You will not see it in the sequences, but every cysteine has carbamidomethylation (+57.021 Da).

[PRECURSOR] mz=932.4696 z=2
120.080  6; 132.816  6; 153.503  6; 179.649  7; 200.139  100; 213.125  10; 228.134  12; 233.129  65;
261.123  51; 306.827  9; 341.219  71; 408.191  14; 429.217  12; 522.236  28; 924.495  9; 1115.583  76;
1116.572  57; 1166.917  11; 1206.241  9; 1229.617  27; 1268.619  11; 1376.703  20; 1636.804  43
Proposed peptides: {"NIPYFNPSMLASTSPPK": 0.90}
Mods: none; Calculated mass: 1862.9237 Da; Bonds covered: 5 of 16
Assigned peaks: 120.080 imm(F), 200.139 a2, 228.134 b2, 233.129 internal-PY-CO, 261.123 internal-PY, 341.219 y3, 408.191 internal-PYF, 429.217 internal-PSML, 522.236 internal-PYFN, 1115.583 y11, 1229.617 y12, 1376.703 y13, 1636.804 y15

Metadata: The study covers Spodoptera frugiperda and Trichoplusia ni. Conditions of this sample: strain: High Five; material: cells; extract: tryptic peptides, high pH reversed-phase prefractionated; method: MaxQuant Andromeda peak list, HCD FTMS. Digestion protease: trypsin. The software merged each recognised isotope cluster into one peak at charge 1.